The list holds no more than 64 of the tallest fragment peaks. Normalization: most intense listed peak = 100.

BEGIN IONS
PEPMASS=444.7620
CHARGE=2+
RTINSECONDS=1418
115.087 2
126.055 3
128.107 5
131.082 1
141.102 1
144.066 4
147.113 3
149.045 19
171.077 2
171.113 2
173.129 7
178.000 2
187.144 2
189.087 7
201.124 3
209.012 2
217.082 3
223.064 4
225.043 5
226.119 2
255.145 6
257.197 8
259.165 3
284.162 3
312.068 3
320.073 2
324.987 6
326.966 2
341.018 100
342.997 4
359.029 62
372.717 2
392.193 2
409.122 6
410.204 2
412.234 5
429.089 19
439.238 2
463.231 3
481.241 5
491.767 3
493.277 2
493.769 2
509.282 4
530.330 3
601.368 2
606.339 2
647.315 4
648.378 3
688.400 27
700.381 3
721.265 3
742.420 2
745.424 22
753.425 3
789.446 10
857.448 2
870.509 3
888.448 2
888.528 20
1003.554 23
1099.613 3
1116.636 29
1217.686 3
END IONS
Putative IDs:
- VTSAVNVAK: probable, 90%
PTMs: none; Molecular formula: C38H69N11O13; Error: +2.0 ppm; Explained intensity: 11%; Bond coverage: 5 of 8; Order not fixed by the main ion series: V5-A8
Marked peaks: y7 688.400, y8 789.446, a2 173.129, b2 201.124, y5 530.330, y1 147.113, y6 601.368

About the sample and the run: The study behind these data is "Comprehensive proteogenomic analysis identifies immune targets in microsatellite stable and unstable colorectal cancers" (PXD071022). Organism of origin: Homo sapiens. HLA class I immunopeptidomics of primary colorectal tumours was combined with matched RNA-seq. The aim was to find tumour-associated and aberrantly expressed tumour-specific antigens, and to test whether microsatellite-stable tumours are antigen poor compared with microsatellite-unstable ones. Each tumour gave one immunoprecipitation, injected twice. The sample: material: primary tumor tissue (colon); clinical group: colorectal adenocarcinoma; extract: HLA class I peptides (W6/32 immunoprecipitation). The experiment did not involve protease digestion of the sample. Recorded on Orbitrap Ascend.